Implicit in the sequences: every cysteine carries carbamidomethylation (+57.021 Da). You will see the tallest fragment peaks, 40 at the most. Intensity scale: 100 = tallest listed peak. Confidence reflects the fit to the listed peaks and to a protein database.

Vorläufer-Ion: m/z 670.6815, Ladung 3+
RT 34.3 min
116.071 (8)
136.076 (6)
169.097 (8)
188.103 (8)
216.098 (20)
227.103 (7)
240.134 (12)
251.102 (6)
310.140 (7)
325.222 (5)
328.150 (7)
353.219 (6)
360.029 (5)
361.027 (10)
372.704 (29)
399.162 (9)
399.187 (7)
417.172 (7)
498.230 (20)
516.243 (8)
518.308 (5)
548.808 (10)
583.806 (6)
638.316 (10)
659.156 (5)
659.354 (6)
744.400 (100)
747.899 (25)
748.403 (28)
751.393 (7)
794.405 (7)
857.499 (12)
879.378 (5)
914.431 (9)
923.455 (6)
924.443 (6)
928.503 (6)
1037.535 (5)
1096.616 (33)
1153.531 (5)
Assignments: [(518.308, "y4"), (744.400, "y6 +PE"), (372.704, "y6++"), (857.499, "y7 +I"), (928.503, "y8 +A"), (1096.616, "y10 +PA"), (548.808, "y10++"), (747.899, "y14++"), (216.098, "b2 +NT"), (417.172, "b4 +NS"), (516.243, "b5 +V"), (914.431, "b9"), (1153.531, "b12 +PAA"), (399.162, "b4-H2O"), (498.230, "b5-H2O"), (188.103, "a2"), (169.097, "int(AP)"), (227.103, "int(PE)"), (240.134, "int(APA)"), (310.140, "int(PET-H2O)"), (328.150, "int(PET)"), (353.219, "int(PAAI)"), (399.187, "int(PETA)"), (748.403, "y14++ isotope")]
Peptide call: NTNSVPETAPAAIPETKRN
Confidence in the match: 90%
Modified residues: none
Formula: C84H140N26O31
Monoisotopic mass: 2009.0178 Da
Error: +2.4 ppm
Intensity explained: 79%
Bond coverage: 8 of 18
Source protein: Double-stranded RNA-specific adenosine deaminase (ADAR, P55265)
Protein positions: 368-386

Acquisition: Sample source (organism): Homo sapiens. Sample conditions: strain: Jurkat; extract: K-GG peptide immunoprecipitation; method: SILAC triple labelling (light/medium/heavy), basic reversed-phase fractionation; fraction: basic reversed-phase fraction 7. Peptides were fragmented with HCD.